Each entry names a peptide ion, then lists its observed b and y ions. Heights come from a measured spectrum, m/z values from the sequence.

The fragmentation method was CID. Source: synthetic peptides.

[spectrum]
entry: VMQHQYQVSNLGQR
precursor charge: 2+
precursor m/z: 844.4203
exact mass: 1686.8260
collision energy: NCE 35
Mass | int (%) | assignment
303.178 | 1 | y2
359.175 | 3 | b3
360.199 | 11 | y3
387.217 | 1 | y7^2+
451.246 | 2 | y8^2+
458.211 | 1 | b7^2+
473.283 | 9 | y4
496.234 | 11 | b4
532.778 | 1 | y9^2+
551.261 | 1 | b9^2+
587.326 | 15 | y5
596.807 | 2 | y10^2+
608.282 | 1 | b10^2+
624.292 | 31 | b5
665.337 | 64 | y11^2+
674.358 | 64 | y6
693.335 | 1 | b12^2+
729.366 | 8 | y12^2+
757.364 | 1 | b13^2+
773.426 | 36 | y7
787.356 | 26 | b6
794.886 | 15 | y13^2+
901.485 | 46 | y8
915.414 | 21 | b7
1014.483 | 33 | b8
1064.548 | 100 | y9
1101.515 | 6 | b9
1192.607 | 59 | y10
1215.557 | 6 | b10
1328.642 | 15 | b11
1329.666 | 30 | y11
1385.663 | 3 | b12
1457.724 | 3 | y12
1513.722 | 7 | b13
1588.765 | 1 | y13

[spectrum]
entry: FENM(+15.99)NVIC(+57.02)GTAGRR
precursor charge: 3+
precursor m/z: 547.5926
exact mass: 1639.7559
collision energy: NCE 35
Mass | int (%) | assignment
166.114 | 1 | y2^2+
175.119 | 1 | y1
230.143 | 1 | y4^2+
277.118 | 13 | b2
309.178 | 1 | y6^2+
331.220 | 1 | y2
388.242 | 1 | y3
389.193 | 4 | y7^2+
391.161 | 2 | b3
445.735 | 11 | y8^2+
459.279 | 1 | y4
495.269 | 4 | y9^2+
552.291 | 2 | y10^2+
617.348 | 1 | y6
625.808 | 9 | y11^2+
652.240 | 5 | b5
682.830 | 100 | y12^2+
733.829 | 1 | b13^2+
747.351 | 16 | y13^2+
751.308 | 1 | b6
777.378 | 1 | y7
864.392 | 1 | b7
890.463 | 1 | y8
989.531 | 1 | y9
1024.423 | 1 | b8
1081.444 | 1 | b9

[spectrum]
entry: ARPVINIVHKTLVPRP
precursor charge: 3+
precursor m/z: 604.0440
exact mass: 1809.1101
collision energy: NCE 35
Mass | int (%) | assignment
185.116 | 1 | y3^2+
228.146 | 6 | b2
269.179 | 1 | b5^2+
272.172 | 2 | y2
291.192 | 1 | y5^2+
325.198 | 3 | b3
326.200 | 15 | b6^2+
369.224 | 14 | y3
382.742 | 9 | b7^2+
405.763 | 4 | y7^2+
424.267 | 4 | b4
432.277 | 5 | b8^2+
468.293 | 12 | y4
474.293 | 21 | y8^2+
500.806 | 26 | b9^2+
523.827 | 6 | y9^2+
537.351 | 7 | b5
564.854 | 100 | b10^2+
580.369 | 3 | y10^2+
581.377 | 34 | y5
615.378 | 8 | b11^2+
637.391 | 2 | y11^2+
651.394 | 16 | b6
671.919 | 11 | b12^2+
682.425 | 87 | y6
693.933 | 3 | y12^2+
721.454 | 20 | b13^2+
743.467 | 2 | y13^2+
764.478 | 24 | b7
791.993 | 47 | y14^2+
810.520 | 39 | y7
848.031 | 20 | b15^2+
863.546 | 63 | b8
947.578 | 22 | y8
1000.605 | 12 | b9
1046.647 | 3 | y9
1159.731 | 1 | y10
1229.748 | 1 | b11
1273.774 | 1 | y11

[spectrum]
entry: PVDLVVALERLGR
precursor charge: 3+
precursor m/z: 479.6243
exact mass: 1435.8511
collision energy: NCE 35
Mass | int (%) | assignment
175.119 | 1 | y1
197.128 | 3 | b2
232.140 | 1 | y2
251.166 | 1 | y4^2+
312.155 | 3 | b3
315.688 | 1 | y5^2+
345.224 | 1 | y3
372.230 | 1 | y6^2+
407.748 | 2 | y7^2+
425.239 | 2 | b4
457.283 | 6 | y8^2+
501.326 | 1 | y4
506.817 | 6 | y9^2+
524.308 | 1 | b5
546.824 | 1 | b10^2+
563.359 | 7 | y10^2+
603.366 | 1 | b11^2+
620.872 | 100 | y11^2+
623.376 | 1 | b6
630.368 | 1 | y5
631.877 | 1 | b12^2+
670.406 | 12 | y12^2+
694.413 | 1 | b7
743.452 | 1 | y6
807.497 | 1 | b8
814.489 | 1 | y7
913.558 | 1 | y8
936.540 | 1 | b9
1012.626 | 1 | y9
1092.641 | 1 | b10

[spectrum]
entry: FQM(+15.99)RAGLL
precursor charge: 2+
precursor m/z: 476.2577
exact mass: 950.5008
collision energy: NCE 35
Mass | int (%) | assignment
245.186 | 7 | y2
265.176 | 1 | y5^2+
276.134 | 32 | b2
290.139 | 1 | b4^2+
302.207 | 2 | y3
325.658 | 1 | b5^2+
354.168 | 6 | b6^2+
373.245 | 3 | y4
402.723 | 36 | y7^2+
410.710 | 100 | b7^2+
423.170 | 4 | b3
529.346 | 13 | y5
579.271 | 9 | b4
650.308 | 12 | b5
676.381 | 82 | y6
707.329 | 14 | b6
804.440 | 3 | y7
820.413 | 23 | b7

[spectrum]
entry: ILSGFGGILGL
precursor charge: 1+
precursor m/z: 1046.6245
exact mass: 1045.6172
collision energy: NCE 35
Mass | int (%) | assignment
302.207 | 1 | y3
314.207 | 1 | b3
371.229 | 2 | b4
415.292 | 2 | y4
472.313 | 3 | y5
518.297 | 2 | b5
529.334 | 6 | y6
575.319 | 5 | b6
632.340 | 32 | b7
676.403 | 5 | y7
733.424 | 11 | y8
745.424 | 82 | b8
820.456 | 32 | y9
858.508 | 100 | b9
915.530 | 96 | b10
933.540 | 26 | y10

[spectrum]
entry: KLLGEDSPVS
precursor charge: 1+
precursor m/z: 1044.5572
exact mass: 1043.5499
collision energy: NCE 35
Mass | int (%) | assignment
302.171 | 2 | y3
355.270 | 2 | b3
389.203 | 3 | y4
412.292 | 2 | b4
504.230 | 1 | y5
541.334 | 15 | b5
633.273 | 1 | y6
656.361 | 60 | b6
690.294 | 8 | y7
743.393 | 65 | b7
803.378 | 14 | y8
840.446 | 6 | b8
916.462 | 12 | y9
939.515 | 100 | b9

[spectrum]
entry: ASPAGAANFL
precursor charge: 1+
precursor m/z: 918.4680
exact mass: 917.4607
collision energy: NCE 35
Mass | int (%) | assignment
256.129 | 1 | b3
279.170 | 1 | y2
327.166 | 1 | b4
384.188 | 1 | b5
393.213 | 1 | y3
455.225 | 6 | b6
464.250 | 1 | y4
526.262 | 9 | b7
535.287 | 2 | y5
592.309 | 6 | y6
640.305 | 11 | b8
663.346 | 1 | y7
760.399 | 100 | y8
787.373 | 50 | b9
847.431 | 1 | y9